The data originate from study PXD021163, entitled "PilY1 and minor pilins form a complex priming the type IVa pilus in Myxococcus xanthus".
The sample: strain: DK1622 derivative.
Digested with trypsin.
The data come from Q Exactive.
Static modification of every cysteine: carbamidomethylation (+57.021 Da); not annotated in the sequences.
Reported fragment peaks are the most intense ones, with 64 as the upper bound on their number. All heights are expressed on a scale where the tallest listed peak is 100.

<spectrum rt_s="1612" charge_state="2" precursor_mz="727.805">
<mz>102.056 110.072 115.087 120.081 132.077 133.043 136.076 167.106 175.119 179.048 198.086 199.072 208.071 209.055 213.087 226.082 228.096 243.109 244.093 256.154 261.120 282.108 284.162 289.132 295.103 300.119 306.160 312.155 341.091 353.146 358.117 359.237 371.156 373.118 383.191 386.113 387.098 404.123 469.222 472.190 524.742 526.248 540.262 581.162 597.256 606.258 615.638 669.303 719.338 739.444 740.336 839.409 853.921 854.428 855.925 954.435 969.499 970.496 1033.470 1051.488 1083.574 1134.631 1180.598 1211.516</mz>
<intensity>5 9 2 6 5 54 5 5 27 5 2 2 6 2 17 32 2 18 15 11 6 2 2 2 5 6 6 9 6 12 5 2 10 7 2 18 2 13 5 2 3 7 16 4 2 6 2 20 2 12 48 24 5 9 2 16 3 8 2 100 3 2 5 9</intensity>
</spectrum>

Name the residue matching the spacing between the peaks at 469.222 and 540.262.
The peaks are 71.040 apart, matching alanine (A) with residue mass 71.037.

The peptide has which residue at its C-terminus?
Residue: arginine (R).

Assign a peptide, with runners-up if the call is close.
#1 ENCPDVAEAYMR (confidence 0.99)

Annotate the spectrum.
y1 = 175.12, y2 = 306.16, y3 = 469.22, y4 = 540.26, y5 = 669.30, y6 = 740.34, y7 = 839.41, y8 = 954.44, y9 = 1051.49, y9^2 = 526.25, y10 = 1211.52, y10^2 = 606.26, b2 = 244.09, b3 = 404.12, y2-NH3 = 289.13, y9-H2O = 1033.47, y10-H2O^2 = 597.26, b2-H2O = 226.08, b3-H2O = 386.11, b3-NH3 = 387.10, a1 = 102.06, int(PD) = 213.09, int(PDV) = 312.16, int(CPD) = 373.12, int(PDVA) = 383.19, int(CPDV) = 472.19, imm(C(cam)) = 133.04, imm(Y) = 136.08